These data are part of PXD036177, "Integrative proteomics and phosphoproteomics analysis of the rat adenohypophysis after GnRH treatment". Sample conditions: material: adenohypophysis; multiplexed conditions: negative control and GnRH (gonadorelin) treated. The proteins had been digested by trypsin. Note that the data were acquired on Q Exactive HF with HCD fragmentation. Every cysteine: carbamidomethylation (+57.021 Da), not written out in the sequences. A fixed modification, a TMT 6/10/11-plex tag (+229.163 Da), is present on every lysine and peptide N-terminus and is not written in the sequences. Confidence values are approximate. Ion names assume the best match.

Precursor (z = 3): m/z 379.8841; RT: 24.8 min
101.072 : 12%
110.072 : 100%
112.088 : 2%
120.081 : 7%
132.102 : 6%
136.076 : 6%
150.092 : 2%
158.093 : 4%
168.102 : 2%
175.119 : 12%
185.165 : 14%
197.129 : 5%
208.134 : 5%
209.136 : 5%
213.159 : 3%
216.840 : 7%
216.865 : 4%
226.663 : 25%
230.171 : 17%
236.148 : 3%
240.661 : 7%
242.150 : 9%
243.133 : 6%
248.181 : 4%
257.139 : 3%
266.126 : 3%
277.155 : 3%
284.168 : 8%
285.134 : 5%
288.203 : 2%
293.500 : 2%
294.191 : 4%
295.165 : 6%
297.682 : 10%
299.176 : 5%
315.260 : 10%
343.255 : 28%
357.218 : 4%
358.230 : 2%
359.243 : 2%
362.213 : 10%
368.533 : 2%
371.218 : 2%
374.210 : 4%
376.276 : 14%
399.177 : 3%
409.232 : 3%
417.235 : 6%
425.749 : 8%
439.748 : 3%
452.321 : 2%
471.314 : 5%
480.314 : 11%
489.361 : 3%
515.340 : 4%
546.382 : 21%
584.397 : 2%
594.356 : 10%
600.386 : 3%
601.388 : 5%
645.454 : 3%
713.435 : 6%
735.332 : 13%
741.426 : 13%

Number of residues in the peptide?
Peptide length = 7 residues.

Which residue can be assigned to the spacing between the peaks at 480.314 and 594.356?
The interval measures 114.042 and matches asparagine (N), residue mass 114.043.

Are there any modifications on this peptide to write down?
None.

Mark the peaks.
132.102  y1+
343.255  b1+
480.314  b2+
240.661  b2++
594.356  b3+
297.682  b3++
741.426  b4+
371.218  b4++
439.748  b5++
242.150  y2-H2O+
243.133  y2-NH3+
362.213  b4-H2O++
315.260  a1+
452.321  a2+
713.435  a4+
374.210  prec-NH3+++
257.139  internal-FH-CO
266.126  internal-HQ
285.134  internal-FH
399.177  internal-HNF
101.072  immonium Q
110.072  immonium H
120.081  immonium F
230.171  intact tag

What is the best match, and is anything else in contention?
LHNFHQL
Estimated confidence: probable, 95%
Close rivals: none close